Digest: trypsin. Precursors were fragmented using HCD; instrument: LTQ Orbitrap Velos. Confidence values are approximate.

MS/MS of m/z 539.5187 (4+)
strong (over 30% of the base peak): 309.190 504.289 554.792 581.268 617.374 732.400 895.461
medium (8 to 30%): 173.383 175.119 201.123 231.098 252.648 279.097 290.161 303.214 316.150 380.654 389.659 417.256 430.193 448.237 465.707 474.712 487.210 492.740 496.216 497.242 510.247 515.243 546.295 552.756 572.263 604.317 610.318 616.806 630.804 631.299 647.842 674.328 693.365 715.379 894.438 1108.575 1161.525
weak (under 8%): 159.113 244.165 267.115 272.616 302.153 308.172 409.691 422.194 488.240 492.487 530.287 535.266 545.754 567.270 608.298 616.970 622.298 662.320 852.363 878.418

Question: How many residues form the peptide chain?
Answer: 20 residues in total.

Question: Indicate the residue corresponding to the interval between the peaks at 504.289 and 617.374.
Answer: Observed difference: 113.085. Matching residue: leucine or isoleucine (L/I). Residue mass: 113.084.

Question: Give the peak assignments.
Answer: 504.289 y4; 732.400 y6; 581.268 b12++; 895.461 y7; 617.374 y5; 554.792 y10++; 309.190 y5++; 175.119 y1; 448.237 y7++; 572.263 b12-H2O++; 474.712 b9++; 1108.575 y10; 552.756 b11++; 290.161 b3-H2O; 465.707 b9-H2O++; 631.299 b6; 279.097 internal YD; 201.123 internal IS; 647.842 y12++; 630.804 b13++; 1161.525 b12; 417.256 y3; 515.243 b10-H2O++; 303.214 y2; 252.648 y4++; 430.193 internal DISN; 231.098 internal TE; 715.379 y6-NH3; 316.150 b6++; 422.194 b8-H2O++; 308.172 b3; 662.320 y18+++; 535.266 prec-NH3++++

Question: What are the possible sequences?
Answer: {"GIHGEHTESVGGVYDISNKR": "almost certain"}